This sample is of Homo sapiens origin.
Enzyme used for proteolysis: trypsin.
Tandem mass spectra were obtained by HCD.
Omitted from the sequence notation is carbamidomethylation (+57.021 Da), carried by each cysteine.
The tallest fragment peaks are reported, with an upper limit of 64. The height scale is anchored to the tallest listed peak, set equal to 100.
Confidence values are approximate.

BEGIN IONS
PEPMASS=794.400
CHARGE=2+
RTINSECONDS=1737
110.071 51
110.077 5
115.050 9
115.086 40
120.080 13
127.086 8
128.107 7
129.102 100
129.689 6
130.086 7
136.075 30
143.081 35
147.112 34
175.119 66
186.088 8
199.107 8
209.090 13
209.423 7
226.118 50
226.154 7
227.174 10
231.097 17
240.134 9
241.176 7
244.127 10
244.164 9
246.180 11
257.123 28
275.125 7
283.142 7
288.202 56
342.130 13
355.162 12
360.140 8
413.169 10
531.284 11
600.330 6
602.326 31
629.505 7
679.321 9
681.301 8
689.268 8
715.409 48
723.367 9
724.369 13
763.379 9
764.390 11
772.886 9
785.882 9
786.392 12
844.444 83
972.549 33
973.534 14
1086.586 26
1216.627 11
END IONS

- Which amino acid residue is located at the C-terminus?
  Arginine, symbol R.

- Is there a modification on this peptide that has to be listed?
  Yes. Mods: carbamylation on the N-terminus.

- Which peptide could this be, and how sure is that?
  (carb)-VTEENKELANELR [near certain]

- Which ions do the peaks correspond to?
  115.086  a1
143.081  b1
175.119  y1
186.088  internal-AN
226.118  b2-H2O
231.097  internal-TE
244.127  b2
288.202  y2
342.130  internal-TEE-H2O
355.162  b3-H2O
360.140  internal-TEE
531.284  y4
602.326  y5
715.409  y6
723.367  y12++
785.882  precursor-NH3++
844.444  y7
972.549  y8
1086.586  y9